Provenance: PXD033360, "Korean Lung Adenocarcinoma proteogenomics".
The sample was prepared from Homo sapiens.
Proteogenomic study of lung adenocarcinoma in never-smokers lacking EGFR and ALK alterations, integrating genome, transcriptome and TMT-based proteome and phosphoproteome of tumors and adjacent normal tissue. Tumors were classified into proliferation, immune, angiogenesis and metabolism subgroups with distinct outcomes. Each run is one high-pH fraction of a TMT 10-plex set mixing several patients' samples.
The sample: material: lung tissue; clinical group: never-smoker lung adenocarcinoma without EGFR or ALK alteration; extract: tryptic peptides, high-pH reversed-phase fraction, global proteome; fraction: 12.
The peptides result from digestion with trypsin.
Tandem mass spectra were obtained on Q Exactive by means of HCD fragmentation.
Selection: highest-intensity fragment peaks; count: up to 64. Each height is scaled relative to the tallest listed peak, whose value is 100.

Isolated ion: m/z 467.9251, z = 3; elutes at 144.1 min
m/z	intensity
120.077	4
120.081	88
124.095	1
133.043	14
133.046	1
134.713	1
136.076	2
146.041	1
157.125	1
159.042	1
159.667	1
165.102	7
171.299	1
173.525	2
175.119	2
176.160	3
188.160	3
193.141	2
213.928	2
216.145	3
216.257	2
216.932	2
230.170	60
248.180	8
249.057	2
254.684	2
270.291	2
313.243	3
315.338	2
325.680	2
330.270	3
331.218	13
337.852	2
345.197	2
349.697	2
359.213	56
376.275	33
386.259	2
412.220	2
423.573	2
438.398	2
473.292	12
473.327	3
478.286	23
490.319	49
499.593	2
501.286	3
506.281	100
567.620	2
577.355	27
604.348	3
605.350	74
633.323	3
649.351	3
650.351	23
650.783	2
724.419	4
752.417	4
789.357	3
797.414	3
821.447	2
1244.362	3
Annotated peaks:
immonium F: 120.081
immonium C(cam): 133.043
intact tag: 230.170
y3 2+: 325.680
a1: 331.218
b1: 359.213
y1: 376.275
y2-NH3: 473.292
a2: 478.286
y2: 490.319
b2: 506.281
a3: 577.355
b3: 605.350
y3-NH3: 633.323
y3: 650.351
a4: 724.419
b4: 752.417
y4: 797.414
Peptide call: [TMT6plex]-EFVFC[Carbamidomethyl]NK[TMT6plex] [99%]
Monoisotopic mass: 1400.7528 Da; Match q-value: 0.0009; Protein's organism: Homo sapiens; Neutral mass: 1400.753 Da